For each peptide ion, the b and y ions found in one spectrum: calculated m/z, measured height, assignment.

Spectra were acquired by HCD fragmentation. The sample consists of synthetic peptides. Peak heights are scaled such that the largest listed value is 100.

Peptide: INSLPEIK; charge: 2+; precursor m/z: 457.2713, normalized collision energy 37
147.1128 14 y1
228.1343 14 b2
260.1969 49 y2
315.1663 14 b3
389.2395 5 y3
486.2922 100 y4
599.3763 6 y5
686.4083 11 y6
800.4512 12 y7

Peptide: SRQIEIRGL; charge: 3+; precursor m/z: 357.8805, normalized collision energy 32
132.1019 9 y1
186.6031 4 b3²⁺
189.1234 4 y2
244.1404 62 b2
345.2245 41 y3
372.1990 100 b3
458.3085 92 y4
485.2831 22 b4
587.3511 56 y5
614.3256 6 b5

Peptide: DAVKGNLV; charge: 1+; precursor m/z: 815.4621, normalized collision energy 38
187.0713 100 b2
231.1703 10 y2
286.1397 27 b3
414.2347 14 b4
471.2562 37 b5
530.3297 57 y5
585.2991 26 b6
698.3832 7 b7

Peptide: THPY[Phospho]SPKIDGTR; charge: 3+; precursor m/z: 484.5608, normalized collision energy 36
175.1190 16 y1
239.1139 78 b2
276.1666 2 y2
333.1881 78 y3
345.2007 1 y6²⁺
393.7271 10 y7²⁺
437.2431 7 y8²⁺
448.2150 37 y4
558.7579 15 y9²⁺
561.2991 38 y5
607.2843 100 y10²⁺
666.2283 5 b5
689.3940 10 y6
786.4468 46 y7
873.4789 44 y8
1116.5085 11 y9